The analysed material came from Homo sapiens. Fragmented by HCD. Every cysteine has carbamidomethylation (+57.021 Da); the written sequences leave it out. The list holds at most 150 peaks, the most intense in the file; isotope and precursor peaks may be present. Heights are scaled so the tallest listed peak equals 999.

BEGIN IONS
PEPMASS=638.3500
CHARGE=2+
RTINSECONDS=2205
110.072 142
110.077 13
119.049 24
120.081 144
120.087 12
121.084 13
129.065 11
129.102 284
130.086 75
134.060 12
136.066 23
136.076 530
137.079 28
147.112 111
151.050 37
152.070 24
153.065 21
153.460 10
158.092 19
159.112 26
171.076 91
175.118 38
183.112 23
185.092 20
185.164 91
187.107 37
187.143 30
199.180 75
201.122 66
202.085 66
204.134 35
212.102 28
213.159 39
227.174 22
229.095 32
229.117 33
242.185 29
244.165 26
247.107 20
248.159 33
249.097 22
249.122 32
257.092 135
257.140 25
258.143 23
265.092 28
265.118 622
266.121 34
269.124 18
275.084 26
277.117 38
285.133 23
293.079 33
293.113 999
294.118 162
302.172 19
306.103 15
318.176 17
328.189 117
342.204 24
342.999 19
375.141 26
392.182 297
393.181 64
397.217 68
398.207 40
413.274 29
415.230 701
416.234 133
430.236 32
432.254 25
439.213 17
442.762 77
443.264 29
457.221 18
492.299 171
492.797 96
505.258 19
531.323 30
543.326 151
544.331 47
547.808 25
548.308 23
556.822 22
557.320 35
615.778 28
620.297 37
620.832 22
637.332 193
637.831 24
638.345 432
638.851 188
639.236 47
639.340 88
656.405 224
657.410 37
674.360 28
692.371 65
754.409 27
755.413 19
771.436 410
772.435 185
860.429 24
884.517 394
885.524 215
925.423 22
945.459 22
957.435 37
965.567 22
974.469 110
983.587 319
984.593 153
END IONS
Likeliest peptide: YEVLDLKPNGK 99%
Elemental formula: C58H94N14O18; Monoisotopic mass: 1274.6871 Da; Cleavages seen: 10 of 10; Protein match: Asparagine synthetase [glutamine-hydrolyzing] (ASNS, P08243); Position in protein: 185-195; Organism: Homo sapiens; Order taken from the database: none
Marked peaks:
129.10	y1-H2O
130.09	y1-NH3
136.08	immonium Y
137.08	immonium Y isotope
147.11	y1
185.16	internal-VL-CO
187.11	y2-NH3
201.12	internal-EV-CO
204.13	y2
212.10	internal-PN
213.16	internal-VL
229.12	internal-EV
242.19	internal-LK
265.12	a2
266.12	a2 isotope
269.12	internal-PNG
293.11	b2
294.12	b2 isotope
318.18	y3
328.19	internal-VLD
342.20	internal-EVL
392.18	b3
397.22	y4-H2O
398.21	y4-NH3
415.23	y4
416.23	y4 isotope
442.76	y8^2+
443.26	y8^2+ isotope
492.30	y9^2+
492.80	y9^2+ isotope
505.26	b4
543.33	y5
544.33	y5 isotope
547.81	y10-H2O^2+
548.31	y10-H2O^2+ isotope
556.82	y10^2+
620.30	b5
638.35	parent^2+
638.85	parent^2+ isotope
656.41	y6
657.41	y6 isotope
754.41	y7-NH3
755.41	y7-NH3 isotope
771.44	y7
772.44	y7 isotope
884.52	y8
885.52	y8 isotope
965.57	y9-H2O
983.59	y9
984.59	y9 isotope